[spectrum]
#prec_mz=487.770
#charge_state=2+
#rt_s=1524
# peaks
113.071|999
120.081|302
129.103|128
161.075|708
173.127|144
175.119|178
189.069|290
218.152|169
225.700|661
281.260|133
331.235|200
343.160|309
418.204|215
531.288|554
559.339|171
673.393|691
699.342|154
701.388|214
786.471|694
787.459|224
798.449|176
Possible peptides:
  GMINDLLAK	99%
Modifications: none
Molecular formula: C42H75N11O13S
Intensity explained: 46%
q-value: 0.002
Measured neutral mass: 973.525 Da
Residues the ladder does not order: G1-M2, D5-L6, A8-K9
Fragment annotation: [(218.152, "y2"), (331.235, "y3"), (559.339, "y5"), (673.393, "y6"), (786.471, "y7"), (189.069, "b2"), (129.103, "y1-H2O"), (161.075, "a2"), (343.160, "int(IND)")]

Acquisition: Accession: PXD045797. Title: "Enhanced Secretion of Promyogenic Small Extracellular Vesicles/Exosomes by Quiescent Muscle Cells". The sample originates from Mus musculus. Recorded for this sample: strain: C2C12A2 myoblast subclone; material: small extracellular vesicles (exosomes) from culture supernatant; extract: ultracentrifugation exosome pellet, SDS-PAGE in-gel trypsin digest. Protease: trypsin. Precursors were fragmented using HCD; instrument: Orbitrap Exploris 240.